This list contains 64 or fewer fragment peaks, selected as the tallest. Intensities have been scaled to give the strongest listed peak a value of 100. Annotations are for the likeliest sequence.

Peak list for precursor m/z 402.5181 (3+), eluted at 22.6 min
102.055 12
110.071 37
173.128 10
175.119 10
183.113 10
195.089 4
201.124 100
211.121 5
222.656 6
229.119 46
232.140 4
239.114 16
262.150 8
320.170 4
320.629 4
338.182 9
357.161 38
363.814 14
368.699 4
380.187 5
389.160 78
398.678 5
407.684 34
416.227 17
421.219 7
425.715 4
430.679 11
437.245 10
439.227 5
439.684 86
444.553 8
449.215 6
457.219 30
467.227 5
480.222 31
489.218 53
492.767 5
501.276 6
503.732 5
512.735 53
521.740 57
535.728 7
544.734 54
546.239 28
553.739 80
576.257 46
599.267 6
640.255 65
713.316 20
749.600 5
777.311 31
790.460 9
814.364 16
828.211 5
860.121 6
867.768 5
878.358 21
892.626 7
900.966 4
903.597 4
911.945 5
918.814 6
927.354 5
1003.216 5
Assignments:
175.12	y1 +R
480.22	y4 +GTM[+15.9949]
640.26	y5 +C[+57.0215]
320.63	y5++
777.31	y6 +H
389.16	y6++
878.36	y7 +T
439.68	y7++
489.22	y8++ +V
553.74	y9++ +E
229.12	b2 +VE
416.23	y4-CH4SO
576.26	y5-CH4SO
713.32	y6-CH4SO
357.16	y6-CH4SO++
814.36	y7-CH4SO
407.68	y7-CH4SO++
430.68	y7-H2O++
457.22	y8-CH4SO++
521.74	y9-CH4SO++
544.73	y9-H2O++
201.12	a2
239.11	int TH
320.17	int VTH-H2O
338.18	int VTH
467.23	int EVTH
102.06	E immonium
110.07	H immonium
Likeliest peptide: VEVTHC[+57.0215]GTM[+15.9949]R
Confidence: very strong, 99%
Molecular formula: C47H80N16O17S2
Precursor error: -0.3 ppm
Bond coverage: 7 of 9
Neutral mass: 1204.532 Da
Order taken from the database: G7-M9

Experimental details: Sample: Homo sapiens. Protease for the digest: trypsin. Ions fragmented via HCD.